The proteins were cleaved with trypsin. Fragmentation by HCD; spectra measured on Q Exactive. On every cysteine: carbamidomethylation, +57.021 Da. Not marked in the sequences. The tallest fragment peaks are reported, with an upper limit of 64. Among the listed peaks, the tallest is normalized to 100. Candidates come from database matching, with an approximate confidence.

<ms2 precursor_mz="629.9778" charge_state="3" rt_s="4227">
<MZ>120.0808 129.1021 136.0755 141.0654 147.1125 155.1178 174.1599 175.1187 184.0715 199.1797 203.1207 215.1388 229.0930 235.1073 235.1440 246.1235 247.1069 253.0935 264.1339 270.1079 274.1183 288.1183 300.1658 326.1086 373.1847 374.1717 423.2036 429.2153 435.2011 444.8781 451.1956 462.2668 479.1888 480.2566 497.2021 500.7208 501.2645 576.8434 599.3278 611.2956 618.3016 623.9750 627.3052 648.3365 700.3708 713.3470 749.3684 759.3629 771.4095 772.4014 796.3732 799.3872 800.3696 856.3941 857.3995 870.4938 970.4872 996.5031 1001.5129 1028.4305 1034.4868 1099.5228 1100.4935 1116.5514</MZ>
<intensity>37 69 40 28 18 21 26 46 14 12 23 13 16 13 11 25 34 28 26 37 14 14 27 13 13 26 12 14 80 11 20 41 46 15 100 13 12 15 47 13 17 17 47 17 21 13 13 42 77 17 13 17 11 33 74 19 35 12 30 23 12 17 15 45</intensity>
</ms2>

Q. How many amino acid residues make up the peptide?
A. Its length is 16 residues.

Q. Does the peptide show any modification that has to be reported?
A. The answer is no.

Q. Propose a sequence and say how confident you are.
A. QYVMLHDMVATHSTVR, secure

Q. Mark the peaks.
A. 175.1187 (y(1)) | 462.2668 (y(4)) | 599.3278 (y(5)) | 300.1658 (y(5)^2+) | 700.3708 (y(6)) | 771.4095 (y(7)) | 870.4938 (y(8)) | 1001.5129 (y(9)) | 501.2645 (y(9)^2+) | 1116.5514 (y(10)) | 627.3052 (y(11)^2+) | 749.3684 (y(13)^2+) | 857.3995 (b(15)^2+) | 274.1183 (b(2)-H2O) | 373.1847 (b(3)-H2O) | 374.1717 (b(3)-NH3) | 618.3016 (b(5)-NH3) | 435.2011 (b(7)-H2O^2+) | 500.7208 (b(8)-H2O^2+) | 1099.5228 (b(9)-H2O) | 1100.4935 (b(9)-NH3) | 264.1339 (a(2)) | 623.9750 (parent-H2O^3+) | 253.0935 (int. HD) | 136.0755 (imm. Y)

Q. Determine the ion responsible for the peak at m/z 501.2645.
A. m/z 501.2645 is assigned as y(9)^2+, that is, the last 9 residues (MVATHSTVR), charge 2+.